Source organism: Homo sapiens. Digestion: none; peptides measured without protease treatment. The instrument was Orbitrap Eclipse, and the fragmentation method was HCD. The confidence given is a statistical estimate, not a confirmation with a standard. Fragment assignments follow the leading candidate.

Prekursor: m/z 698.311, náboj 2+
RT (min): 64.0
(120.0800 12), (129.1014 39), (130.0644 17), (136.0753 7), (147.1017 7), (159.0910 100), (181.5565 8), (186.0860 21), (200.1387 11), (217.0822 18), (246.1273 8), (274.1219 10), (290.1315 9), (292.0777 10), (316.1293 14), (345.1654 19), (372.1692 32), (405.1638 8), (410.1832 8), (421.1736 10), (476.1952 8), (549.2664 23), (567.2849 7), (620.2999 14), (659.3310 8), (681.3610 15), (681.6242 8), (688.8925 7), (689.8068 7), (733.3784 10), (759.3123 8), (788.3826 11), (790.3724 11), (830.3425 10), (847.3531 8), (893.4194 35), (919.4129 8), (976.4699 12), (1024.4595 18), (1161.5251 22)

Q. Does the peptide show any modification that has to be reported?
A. Yes, list carbamidomethylation on C5.

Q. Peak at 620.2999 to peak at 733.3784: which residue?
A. Peak-to-peak difference 113.0785; matches leucine or isoleucine (L/I), residue mass 113.0841.

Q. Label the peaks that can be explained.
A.
ion	m/z
y3	421.17
y4	549.27
y5	620.30
y6	733.38
y7	893.42
y8	1024.46
b2	186.09
b3	372.17
b7	847.35
b9	1161.53
y2-H2O	217.08
b7-NH3	830.34
prec-NH3++	689.81
internal AK	200.14
internal C[Carbamidomethyl]L-CO	246.13
internal C[Carbamidomethyl]L	274.12
internal MC[Carbamidomethyl]	292.08
internal WE	316.13
internal MC[Carbamidomethyl]L	405.16
internal MC[Carbamidomethyl]LA	476.20
Imm-W	159.09

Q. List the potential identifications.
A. {"ANWMC[Carbamidomethyl]LAKWES": "99%"}

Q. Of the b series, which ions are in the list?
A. b2, b3, b7 and b9.

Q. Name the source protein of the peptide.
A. Lysozyme C (LYZ, P61626), residues 44 to 54.

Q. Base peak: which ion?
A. The ion Imm-W accounts for m/z 159.0910: the immonium ion of tryptophan.

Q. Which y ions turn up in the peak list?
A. y3, y4, y5, y6, y7 and y8.